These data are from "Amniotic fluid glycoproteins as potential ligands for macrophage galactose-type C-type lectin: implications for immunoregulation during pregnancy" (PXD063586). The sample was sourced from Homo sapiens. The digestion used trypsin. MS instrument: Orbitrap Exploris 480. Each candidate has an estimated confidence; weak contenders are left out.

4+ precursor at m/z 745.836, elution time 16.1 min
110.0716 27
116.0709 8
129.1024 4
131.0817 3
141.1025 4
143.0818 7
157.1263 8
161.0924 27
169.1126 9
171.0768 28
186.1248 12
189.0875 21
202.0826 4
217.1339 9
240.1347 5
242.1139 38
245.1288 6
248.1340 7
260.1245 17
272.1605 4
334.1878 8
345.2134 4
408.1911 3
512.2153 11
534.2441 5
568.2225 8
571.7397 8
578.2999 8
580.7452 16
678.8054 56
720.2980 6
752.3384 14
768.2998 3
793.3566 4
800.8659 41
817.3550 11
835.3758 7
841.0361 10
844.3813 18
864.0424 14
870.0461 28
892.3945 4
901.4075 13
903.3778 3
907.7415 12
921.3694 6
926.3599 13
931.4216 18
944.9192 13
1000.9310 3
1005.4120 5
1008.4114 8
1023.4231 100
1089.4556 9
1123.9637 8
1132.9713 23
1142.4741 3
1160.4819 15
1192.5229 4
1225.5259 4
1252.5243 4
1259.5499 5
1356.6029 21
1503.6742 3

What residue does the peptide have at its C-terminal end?
Lysine [K].

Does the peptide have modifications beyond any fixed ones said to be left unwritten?
Yes, it carries carbamidomethylation on K7, carbamidomethylation on C9, carbamidomethylation on C24 and carbamidomethylation on C25.

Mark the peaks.
110.0716  immonium H
116.0709  y2-NH3++
129.1024  y1-H2O
161.0924  a2
171.0768  b2-H2O
189.0875  b2
202.0826  int(SN)
217.1339  int(PF-CO)
242.1139  b3-H2O
245.1288  int(PF)
260.1245  b3
272.1605  int(SAL)
334.1878  int(PVH)
408.1911  y3
512.2153  y9++
534.2441  y14+++
568.2225  y4
571.7397  y10-H2O++
580.7452  y10++
678.8054  y12++
752.3384  y13++
768.2998  y6
800.8659  y14++
817.3550  y21+++
835.3758  y15-H2O++
841.0361  y22+++
844.3813  y15++
870.0461  y23+++
892.3945  y16-H2O++
901.4075  y16++
907.7415  y24+++
931.4216  y25+++
944.9192  y17++
1000.9310  y18-NH3++
1005.4120  y9-H2O
1023.4231  y9
1089.4556  y19++
1123.9637  y20-H2O++
1132.9713  y20++
1142.4741  y10-H2O
1160.4819  y10
1225.5259  y21++
1252.5243  y22-NH3++
1259.5499  y11
1356.6029  y12
1503.6742  y13

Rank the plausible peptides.
TSALSAK[+57.0215]SC[+57.0215]ESNSPFPVHPGTAEC[+57.0215]C[+57.0215]TK
Reliability: 85%

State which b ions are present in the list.
b2 and b3.